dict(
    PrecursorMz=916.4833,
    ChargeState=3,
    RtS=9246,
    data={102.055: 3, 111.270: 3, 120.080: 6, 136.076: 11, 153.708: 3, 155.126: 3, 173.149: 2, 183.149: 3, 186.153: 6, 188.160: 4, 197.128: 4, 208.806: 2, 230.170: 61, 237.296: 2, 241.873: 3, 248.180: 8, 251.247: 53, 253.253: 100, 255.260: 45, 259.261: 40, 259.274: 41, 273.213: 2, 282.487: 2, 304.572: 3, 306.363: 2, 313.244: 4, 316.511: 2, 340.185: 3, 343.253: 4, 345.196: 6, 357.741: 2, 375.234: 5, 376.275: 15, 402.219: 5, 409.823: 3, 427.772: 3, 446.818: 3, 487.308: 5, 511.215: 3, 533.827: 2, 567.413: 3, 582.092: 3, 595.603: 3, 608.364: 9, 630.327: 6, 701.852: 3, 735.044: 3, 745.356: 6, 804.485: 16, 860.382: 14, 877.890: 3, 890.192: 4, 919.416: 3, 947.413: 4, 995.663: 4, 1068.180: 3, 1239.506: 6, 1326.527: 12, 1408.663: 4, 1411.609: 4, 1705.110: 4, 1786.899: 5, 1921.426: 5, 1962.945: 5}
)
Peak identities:
376.275,y1
608.364,y3
804.485,y5
345.196,b1
402.219,b2
630.327,b4
745.356,b5
860.382,b6
947.413,b7
1239.506,b9
487.308,a3
919.416,a7
102.055,immonium E
120.080,immonium F
136.076,immonium Y
230.170,tag ion
Candidate: [+229.1629]-DGIDDDSYESIFK[+229.1629]PVMTK[+229.1629] (prob. 0.99)
Mass error: -2.3 ppm
Measured neutral mass: 2746.428 Da
Residues the ladder does not order: I3-D4, Y8-E9, S10-K13, P14-V15, M16-T17

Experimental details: The biological material was derived from Mytilus galloprovincialis. Protease: trypsin. Measured on LTQ Orbitrap Elite.